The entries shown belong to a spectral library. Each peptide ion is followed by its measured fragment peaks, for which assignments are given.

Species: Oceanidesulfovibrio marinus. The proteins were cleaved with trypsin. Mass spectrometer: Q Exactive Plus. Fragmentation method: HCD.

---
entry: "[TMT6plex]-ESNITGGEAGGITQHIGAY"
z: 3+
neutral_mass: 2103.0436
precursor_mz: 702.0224
mass: [102.055, 110.071, 115.050, 120.081, 133.043, 136.075, 143.118, 159.076, 159.091, 165.054, 175.119, 182.081, 187.071, 201.086, 216.097, 230.170, 231.112, 243.097, 244.092, 248.180, 249.123, 251.150, 253.118, 258.108, 259.107, 342.165, 345.140, 367.172, 376.275, 378.707, 387.712, 407.219, 413.202, 444.734, 473.328, 477.322, 480.256, 526.271, 560.285, 592.350, 594.297, 608.315, 645.376, 669.872, 673.371, 687.460, 707.381, 756.409, 774.419, 775.374, 775.431, 778.425, 789.387, 828.319, 831.440, 835.440, 868.416, 888.462, 959.494, 1016.513, 1017.508, 1051.534, 1088.546, 1202.588]
y: [3586, 3311, 1580, 1176, 1010, 5396, 1210, 1283, 4912, 1381, 1171, 5215, 3445, 1340, 2834, 4124, 1851, 2472, 3865, 1543, 2067, 1327, 1365, 1022, 1805, 1700, 1775, 2371, 6304, 2418, 2627, 2913, 1312, 2764, 7798, 4229, 1561, 1888, 10000, 3105, 1517, 1209, 1638, 3599, 8037, 1190, 2042, 1143, 5698, 2458, 1057, 3350, 3198, 1086, 2212, 1357, 1493, 3848, 1082, 2952, 4231, 1072, 1395, 1610]
ion: ["imm. E", "imm. H", null, null, null, "imm. Y", null, null, null, null, null, "y1", null, null, "int(TGG)", "intact tag", null, null, "int(GGE)", null, null, null, "y2", "int(GEA)", null, null, "int(TGGE)", "int(TQH)", null, null, null, null, null, null, null, null, "int(ITQH)", null, "b3", null, null, null, "a4", null, "b4", null, null, "b5-H2O", "b5", null, null, null, "y7", null, "b6", null, null, "b7", "y9", "y10", "b8", null, "b9", "b11"]
Confidence: 99%

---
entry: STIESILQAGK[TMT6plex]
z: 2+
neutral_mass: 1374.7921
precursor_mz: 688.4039
mass: [110.071, 120.081, 136.076, 155.081, 171.076, 175.119, 189.087, 215.139, 230.170, 243.133, 245.095, 284.160, 302.116, 302.170, 312.155, 330.165, 343.253, 353.181, 371.192, 372.243, 376.275, 376.728, 413.202, 426.751, 431.212, 433.296, 460.218, 464.213, 466.266, 474.294, 482.224, 484.275, 485.328, 500.234, 504.334, 515.332, 518.244, 524.216, 562.306, 577.301, 586.375, 587.380, 594.308, 595.309, 613.318, 614.379, 615.365, 615.824, 632.392, 644.371, 656.360, 710.439, 724.437, 741.465, 745.476, 757.457, 788.471, 852.495, 857.491, 858.565, 875.501, 945.590, 1074.633, 1123.611]
y: [2479, 867, 788, 977, 920, 1450, 1088, 790, 3721, 1508, 1310, 3733, 1038, 934, 1892, 1307, 953, 731, 692, 1164, 2925, 815, 745, 1643, 1390, 10000, 1917, 889, 1204, 1039, 1677, 673, 1785, 2369, 9595, 947, 840, 2756, 787, 759, 1268, 2225, 1257, 1509, 1390, 897, 1803, 694, 7461, 1334, 1277, 681, 1951, 698, 8540, 883, 740, 2338, 735, 1010, 768, 1810, 664, 975]
ion: [null, null, null, null, "b2-H2O", null, "b2", "int(TI)", "intact tag", "int(IE)", null, "b3-H2O", null, "b3", "int(IES-H2O)", "int(IES)", null, null, null, null, "y1", null, "b4-H2O", null, "b4", "y2", null, null, null, null, null, null, null, "b5-H2O", "y3", null, "b5", null, null, null, null, null, null, null, "b6-H2O", "y4-H2O", "y4-NH3", null, "y4", null, null, null, null, null, "y5", null, null, null, null, "y6", null, "y7", "y8", null]
Confidence: 99%

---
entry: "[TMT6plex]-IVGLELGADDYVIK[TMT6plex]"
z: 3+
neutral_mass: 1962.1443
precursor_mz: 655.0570
mass: [102.055, 104.053, 120.081, 136.076, 159.091, 169.133, 175.119, 201.123, 227.102, 229.118, 230.170, 237.168, 244.092, 248.180, 260.088, 263.103, 274.119, 298.139, 302.098, 304.149, 343.254, 344.164, 359.119, 376.186, 376.275, 402.255, 403.230, 420.714, 427.781, 431.231, 447.314, 456.291, 472.202, 472.326, 473.292, 473.330, 480.766, 489.359, 499.343, 522.274, 586.372, 586.414, 588.428, 612.429, 666.308, 672.836, 699.458, 741.399, 741.470, 748.371, 751.494, 773.388, 840.420, 854.554, 861.454, 866.522, 911.578, 958.540, 960.524, 1036.543, 1089.570, 1158.588, 1176.600, 1212.668]
y: [484, 708, 2429, 4751, 5347, 1700, 830, 346, 363, 453, 2250, 1060, 458, 359, 814, 361, 410, 437, 336, 364, 563, 340, 920, 611, 6250, 388, 442, 1006, 627, 818, 502, 1427, 596, 640, 2454, 10000, 925, 6025, 514, 387, 3735, 773, 2500, 922, 385, 395, 1284, 357, 3281, 1344, 446, 963, 3171, 1215, 2173, 345, 641, 636, 999, 1141, 675, 1311, 849, 1298]
ion: ["imm. E", null, null, "imm. Y", null, null, null, null, null, null, "intact tag", null, "int(GAD)", null, null, null, null, null, "int(ADD)", null, "b1", null, "int(GADD)", null, "y1", null, null, null, null, null, null, null, null, null, null, null, null, "y2", "b3", null, null, null, "y3", "b4", null, null, null, null, "b5", null, "y4", null, null, "b6", null, "y5", "b7", null, null, null, null, null, null, "b10"]
Confidence: 99%

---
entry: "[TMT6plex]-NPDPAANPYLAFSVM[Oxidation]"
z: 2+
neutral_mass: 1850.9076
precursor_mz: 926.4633
mass: [110.072, 120.081, 136.076, 159.092, 166.053, 169.097, 175.119, 201.123, 217.081, 220.343, 230.170, 233.128, 248.180, 261.123, 265.121, 288.134, 306.145, 318.123, 344.213, 352.153, 354.176, 362.695, 374.207, 376.275, 395.229, 398.213, 430.241, 444.724, 445.246, 455.235, 499.223, 503.761, 505.318, 509.245, 518.252, 556.292, 562.782, 571.296, 576.354, 576.781, 581.308, 585.293, 591.783, 594.308, 627.305, 633.322, 641.835, 689.437, 724.383, 726.468, 767.424, 795.419, 814.449, 819.419, 871.547, 880.937, 909.462, 911.438, 917.435, 917.934, 1035.491, 1169.579, 1282.664, 1353.702]
y: [525, 2010, 1204, 866, 10000, 1070, 636, 648, 525, 1105, 2785, 3608, 629, 2002, 4872, 1203, 527, 816, 1658, 1858, 539, 703, 1847, 3924, 887, 1698, 750, 527, 896, 3123, 984, 4949, 1719, 1091, 554, 5095, 1538, 1538, 1685, 895, 709, 2428, 536, 1567, 606, 560, 834, 622, 1050, 860, 519, 2738, 638, 781, 626, 2977, 9046, 1533, 728, 942, 1020, 921, 1151, 820]
ion: [null, "imm. F", "imm. Y", null, "y1", "int(PA)", null, "y2-CH4SO", null, null, "intact tag", "int(PY-CO)", null, "int(PY)", "y2", "int(AFS-H2O)", "int(AFS)", null, "b1", "y3", "int(PAAN)", null, "int(PYL)", null, null, null, null, null, "int(PYLA)", null, "y4", null, null, null, null, "b3", null, null, null, null, null, null, null, null, null, null, null, null, "b5", null, "a6", "b6", null, null, null, null, "b7", null, null, null, null, "b9", "b10", "b11"]
Confidence: 99%

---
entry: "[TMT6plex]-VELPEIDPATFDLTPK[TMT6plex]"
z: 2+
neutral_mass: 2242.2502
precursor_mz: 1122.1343
mass: [113.949, 124.678, 124.684, 124.733, 124.739, 124.789, 173.149, 176.159, 227.102, 230.170, 252.134, 270.144, 301.243, 329.238, 364.150, 376.275, 430.285, 455.212, 458.280, 472.324, 473.327, 514.229, 532.238, 543.369, 556.365, 570.363, 571.364, 574.375, 668.417, 669.451, 687.459, 728.360, 746.367, 769.467, 797.459, 802.487, 836.952, 882.547, 910.543, 949.553, 1007.557, 1024.567, 1025.570, 1050.602, 1100.118, 1113.126, 1174.665, 1193.661, 1200.708, 1218.691, 1276.698, 1294.710, 1333.720, 1446.800, 1556.801, 1669.888, 1672.897, 1726.916, 1752.927, 1770.933, 1785.986, 1915.018, 2085.130, 2086.131]
y: [160, 300, 193, 340, 220, 150, 116, 202, 171, 2089, 146, 115, 800, 1924, 113, 643, 335, 398, 5204, 231, 10000, 124, 364, 1055, 161, 161, 6295, 1527, 200, 123, 2165, 128, 131, 123, 1281, 498, 176, 207, 1161, 324, 129, 135, 5394, 302, 271, 654, 126, 211, 130, 3734, 118, 145, 606, 177, 687, 261, 1257, 112, 193, 592, 204, 149, 160, 286]
ion: [null, null, null, null, null, null, null, null, "int(PE)", "intact tag", "int(PAT-H2O)", "int(PAT)", "a1", "b1", "int(TFD)", "y1", "a2", "int(PEID)", "b2", null, "y2", null, "int(PATFD)", "a3", "y3-H2O", null, "b3", "y3", "b4", "y4-H2O", "y4", null, null, "a5", "b5", "y5", "y13 2+", "a6", "b6", "y6", "b7-H2O", null, "b7", "y7", null, "p-H2O 2+", null, "b9", null, "y9", "b10-H2O", "b10", "y10", "y11", "b12", "b13", "y13", null, "b14-H2O", "b14", "y14", "y15", null, null]
Confidence: 99%